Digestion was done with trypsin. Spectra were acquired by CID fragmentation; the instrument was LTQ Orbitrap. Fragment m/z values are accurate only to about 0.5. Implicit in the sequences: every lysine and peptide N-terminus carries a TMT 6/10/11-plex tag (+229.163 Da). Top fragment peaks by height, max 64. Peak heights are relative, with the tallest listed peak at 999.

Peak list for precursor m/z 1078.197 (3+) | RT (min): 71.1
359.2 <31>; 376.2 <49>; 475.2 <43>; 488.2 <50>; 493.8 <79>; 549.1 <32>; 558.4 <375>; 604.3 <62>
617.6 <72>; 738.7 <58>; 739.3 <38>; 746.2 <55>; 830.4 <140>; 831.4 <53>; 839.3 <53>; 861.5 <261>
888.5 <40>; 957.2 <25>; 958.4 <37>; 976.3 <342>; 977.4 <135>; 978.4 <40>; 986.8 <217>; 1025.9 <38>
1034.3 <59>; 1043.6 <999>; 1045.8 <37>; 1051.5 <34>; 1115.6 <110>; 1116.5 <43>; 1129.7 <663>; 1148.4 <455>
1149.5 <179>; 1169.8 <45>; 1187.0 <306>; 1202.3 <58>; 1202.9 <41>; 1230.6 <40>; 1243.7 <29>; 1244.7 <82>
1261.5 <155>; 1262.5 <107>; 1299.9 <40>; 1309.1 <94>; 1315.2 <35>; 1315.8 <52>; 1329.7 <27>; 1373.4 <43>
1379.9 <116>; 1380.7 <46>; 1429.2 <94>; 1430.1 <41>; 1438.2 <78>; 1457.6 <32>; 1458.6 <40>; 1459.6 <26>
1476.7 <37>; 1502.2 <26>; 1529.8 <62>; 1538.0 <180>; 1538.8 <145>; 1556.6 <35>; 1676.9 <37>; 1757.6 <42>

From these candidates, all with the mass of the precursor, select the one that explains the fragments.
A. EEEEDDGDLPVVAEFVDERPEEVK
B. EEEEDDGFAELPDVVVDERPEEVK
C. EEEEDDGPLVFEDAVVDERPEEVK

A, EEEEDDGDLPVVAEFVDERPEEVK.

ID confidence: 0.99
Fragment matches: 1043.6 = y16^2+, 1148.4 = b8, 558.4 = y7^2+, 976.3 = b6, 1187.0 = y19^2+, 861.5 = b5, 986.8 = y15^2+ or y6, 1149.5 = b8 M+1, 1261.5 = b9, 1538.8 = b12-H2O, 830.4 = y5, 977.4 = b6 M+1, 1379.9 = b22^2+, 1115.6 = y7, 1262.5 = b9 M+1, 1309.1 = y21^2+, 493.8 = y6^2+, 604.3 = y3, 1202.3 = b19^2+, 746.2 = b4, 839.3 = y12^2+, 831.4 = y5 M+1, 488.2 = b2, 376.2 = y1, 1373.4 = y22^2+, 1116.5 = y7 M+1, 475.2 = y2, 888.5 = y13^2+, 1230.6 = y8, 958.4 = b6-H2O, 1676.9 = y12, 1476.7 = y10, 1315.2 = b21^2+, 1556.6 = b12, 1457.6 = b11, 1329.7 = y9